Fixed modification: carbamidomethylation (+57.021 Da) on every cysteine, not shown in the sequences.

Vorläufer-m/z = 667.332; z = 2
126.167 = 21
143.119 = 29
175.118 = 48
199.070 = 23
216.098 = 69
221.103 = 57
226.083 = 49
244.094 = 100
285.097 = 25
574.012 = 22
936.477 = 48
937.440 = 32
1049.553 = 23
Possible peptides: {"M[Oxidation]HIFDELKER": "90%"}
PTMs: oxidation on M1
Calculated monoisotopic mass: 1332.6496 Da
Matched intensity: 37%
Backbone bonds with an ion: 3 of 9
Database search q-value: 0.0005
Protein: Tyrosine--tRNA ligase (tyrS, Q04I74)
Protein positions: 1-10
Protein's organism: Streptococcus pneumoniae
Order taken from the database: M1-H2, F4-E9
Explained peaks:
175.118  y1
221.103  b2-CH4SO
285.097  b2
936.477  y7
1049.553  y8

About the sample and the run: The study's record names Streptococcus pneumoniae TIGR4 and Streptococcus pneumoniae D39. The digest was prepared with trypsin. The mass spectrometer used for acquisition was Q Exactive HF.